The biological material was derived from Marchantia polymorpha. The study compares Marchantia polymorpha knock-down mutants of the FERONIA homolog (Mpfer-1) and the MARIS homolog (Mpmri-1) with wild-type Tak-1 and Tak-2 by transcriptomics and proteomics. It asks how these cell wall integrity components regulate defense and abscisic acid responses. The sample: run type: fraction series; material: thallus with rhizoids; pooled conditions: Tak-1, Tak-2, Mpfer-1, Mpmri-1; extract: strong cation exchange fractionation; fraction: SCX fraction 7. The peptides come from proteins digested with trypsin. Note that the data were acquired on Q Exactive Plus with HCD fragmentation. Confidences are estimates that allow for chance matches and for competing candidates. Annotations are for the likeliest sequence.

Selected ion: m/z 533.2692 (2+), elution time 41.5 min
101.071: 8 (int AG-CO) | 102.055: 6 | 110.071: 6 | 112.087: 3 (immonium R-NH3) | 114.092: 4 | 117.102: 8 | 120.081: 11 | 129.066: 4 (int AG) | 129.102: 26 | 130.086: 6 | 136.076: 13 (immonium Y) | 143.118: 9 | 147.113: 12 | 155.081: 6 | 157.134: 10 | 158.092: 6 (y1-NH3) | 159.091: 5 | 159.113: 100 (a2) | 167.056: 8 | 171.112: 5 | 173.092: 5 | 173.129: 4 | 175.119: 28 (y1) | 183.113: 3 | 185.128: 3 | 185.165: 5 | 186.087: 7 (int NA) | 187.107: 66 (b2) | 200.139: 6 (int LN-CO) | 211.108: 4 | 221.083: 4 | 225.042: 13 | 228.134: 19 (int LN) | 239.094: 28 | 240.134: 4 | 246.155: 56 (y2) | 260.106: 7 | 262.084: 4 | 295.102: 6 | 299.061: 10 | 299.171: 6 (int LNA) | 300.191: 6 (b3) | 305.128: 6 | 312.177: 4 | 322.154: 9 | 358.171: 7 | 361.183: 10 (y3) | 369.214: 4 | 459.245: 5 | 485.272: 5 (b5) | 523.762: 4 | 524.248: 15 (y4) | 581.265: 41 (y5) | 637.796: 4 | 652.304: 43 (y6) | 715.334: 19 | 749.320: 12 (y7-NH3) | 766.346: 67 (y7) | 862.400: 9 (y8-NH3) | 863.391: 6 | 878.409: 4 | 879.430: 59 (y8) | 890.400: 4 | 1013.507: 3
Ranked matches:
1. SVLNAGYDAR - 99%
Mods: none | Monoisotopic mass: 1064.5251 Da | Precursor mass error: -1.1 ppm | Intensity explained: 66% | Cleavages seen: 8 of 9 | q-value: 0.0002 | Neutral mass: 1064.524 Da | Residues the ladder does not order: S1-V2